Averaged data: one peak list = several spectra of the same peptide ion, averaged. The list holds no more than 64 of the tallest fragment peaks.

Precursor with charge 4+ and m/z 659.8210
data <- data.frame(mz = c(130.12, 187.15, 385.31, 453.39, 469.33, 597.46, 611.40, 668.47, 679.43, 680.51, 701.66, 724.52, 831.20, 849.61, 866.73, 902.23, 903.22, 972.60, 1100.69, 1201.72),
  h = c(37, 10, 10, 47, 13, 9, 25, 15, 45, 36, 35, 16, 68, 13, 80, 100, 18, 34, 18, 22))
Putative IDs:
- HTTEEVHAAC[+57.0215]VEATEPERVEITK: 0.90
Formula: C110H178N32O41S
Order taken from the database: H1-E4, E5-H7, C10-V11, E12-A13, E15-K23
Peak annotations:
y9: 1100.69
y10: 1201.72
y12^2: 701.66
y14^2: 831.20
y15^2: 866.73
y16^2: 902.23
b4: 469.33
b8^2: 453.39
y1-NH3: 130.12
b6-H2O: 679.43

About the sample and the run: The biological material was derived from Zea mays. Fragmentation by HCD. Expect fragment mass errors of up to 0.5 m/z.